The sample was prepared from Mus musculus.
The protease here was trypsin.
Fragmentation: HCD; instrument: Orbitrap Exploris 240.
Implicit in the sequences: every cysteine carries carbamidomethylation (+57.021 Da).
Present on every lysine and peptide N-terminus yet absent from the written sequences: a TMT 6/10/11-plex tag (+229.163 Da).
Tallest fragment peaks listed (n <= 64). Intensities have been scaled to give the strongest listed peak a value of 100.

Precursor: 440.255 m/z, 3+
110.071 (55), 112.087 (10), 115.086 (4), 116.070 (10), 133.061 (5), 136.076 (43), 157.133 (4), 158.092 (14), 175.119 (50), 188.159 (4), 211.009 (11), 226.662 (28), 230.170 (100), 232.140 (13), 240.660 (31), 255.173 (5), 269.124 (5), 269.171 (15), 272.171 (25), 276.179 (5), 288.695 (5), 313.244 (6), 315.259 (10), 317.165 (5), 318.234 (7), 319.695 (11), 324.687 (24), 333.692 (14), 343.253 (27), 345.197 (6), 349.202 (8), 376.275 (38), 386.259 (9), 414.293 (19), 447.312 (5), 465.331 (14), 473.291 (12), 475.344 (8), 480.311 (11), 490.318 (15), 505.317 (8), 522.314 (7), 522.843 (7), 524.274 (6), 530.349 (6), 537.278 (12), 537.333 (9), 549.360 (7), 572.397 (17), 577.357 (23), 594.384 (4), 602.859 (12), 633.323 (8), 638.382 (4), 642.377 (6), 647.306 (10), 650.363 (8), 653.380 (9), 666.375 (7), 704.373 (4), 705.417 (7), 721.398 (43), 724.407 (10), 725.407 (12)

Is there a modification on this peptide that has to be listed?
No modification to report.

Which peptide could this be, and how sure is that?
LHGEYKN [99%]

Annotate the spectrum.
[(133.06, "y(1)"), (490.32, "y(2)"), (653.38, "y(3)"), (343.25, "b(1)"), (480.31, "b(2)"), (240.66, "b(2)^2"), (537.33, "b(3)"), (269.17, "b(3)^2"), (666.38, "b(4)"), (333.69, "b(4)^2"), (473.29, "y(2)-17"), (324.69, "b(4)-18^2"), (315.26, "a(1)"), (638.38, "a(4)"), (110.07, "imm H"), (136.08, "imm Y"), (230.17, "tag ion")]

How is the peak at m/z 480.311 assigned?
The peak at m/z 480.311 comes from b(2), that is, the first 2 residues (LH), charge 1+.

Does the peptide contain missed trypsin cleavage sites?
Number missed: 1, directly after K6.